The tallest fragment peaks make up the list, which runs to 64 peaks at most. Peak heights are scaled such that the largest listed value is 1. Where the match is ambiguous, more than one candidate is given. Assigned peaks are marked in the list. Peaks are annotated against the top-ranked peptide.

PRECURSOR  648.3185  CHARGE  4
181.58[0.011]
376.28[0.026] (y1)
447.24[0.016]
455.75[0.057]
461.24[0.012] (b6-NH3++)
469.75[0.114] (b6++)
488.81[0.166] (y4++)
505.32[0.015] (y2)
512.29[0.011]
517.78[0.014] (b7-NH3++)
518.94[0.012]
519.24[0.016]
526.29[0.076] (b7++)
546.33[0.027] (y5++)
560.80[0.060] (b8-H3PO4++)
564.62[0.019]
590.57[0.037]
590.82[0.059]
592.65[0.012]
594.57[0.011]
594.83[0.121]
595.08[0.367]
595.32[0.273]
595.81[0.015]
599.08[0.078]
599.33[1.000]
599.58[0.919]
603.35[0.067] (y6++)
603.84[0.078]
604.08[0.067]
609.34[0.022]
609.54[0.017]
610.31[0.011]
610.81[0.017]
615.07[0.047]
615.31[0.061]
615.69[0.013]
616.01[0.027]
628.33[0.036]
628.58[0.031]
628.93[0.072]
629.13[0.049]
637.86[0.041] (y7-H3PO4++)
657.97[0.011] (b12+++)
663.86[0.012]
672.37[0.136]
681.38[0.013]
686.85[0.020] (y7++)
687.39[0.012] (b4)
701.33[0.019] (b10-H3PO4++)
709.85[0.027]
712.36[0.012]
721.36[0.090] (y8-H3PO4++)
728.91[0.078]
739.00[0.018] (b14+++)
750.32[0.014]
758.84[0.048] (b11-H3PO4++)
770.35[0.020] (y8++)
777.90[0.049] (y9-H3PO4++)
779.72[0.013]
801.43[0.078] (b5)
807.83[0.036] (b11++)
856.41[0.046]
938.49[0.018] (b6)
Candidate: [TMT6plex]-EITNNHLS[Phospho]S[Phospho]NDK[TMT6plex]NEK[TMT6plex]
Probability: 0.99
Modified residues: a TMT 6/10/11-plex tag on the N-terminus, phosphorylation on S8, phosphorylation on S9, a TMT 6/10/11-plex tag on K12 and a TMT 6/10/11-plex tag on K15; Chemical formula: C94[13C]12H177N26[15N]3O41P2; Source protein: Regulator of chromosome condensation-PP1-interacting protein (PF3D7_0919900, Q8I2V4); Location: 3285-3299; Species: Plasmodium falciparum; Precursor neutral mass: 2589.245 Da

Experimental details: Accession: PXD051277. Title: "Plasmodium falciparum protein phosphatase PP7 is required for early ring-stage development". The sample was obtained from Plasmodium falciparum 3D7. Sample details: strain: 3D7 DiCre PP7-HA:loxP; material: schizonts (saponin-lysed parasite pellet); medium: RPMI 1640 with Albumax II in human erythrocytes; extract: SMOAC phosphopeptide enrichment, basic reversed-phase fractionation; tmt channels: vehicle (DMSO) vs rapamycin-induced PP7 disruption, 5 each; fraction: fraction 4. Enzyme: trypsin. Run on Orbitrap Eclipse, fragmented with CID.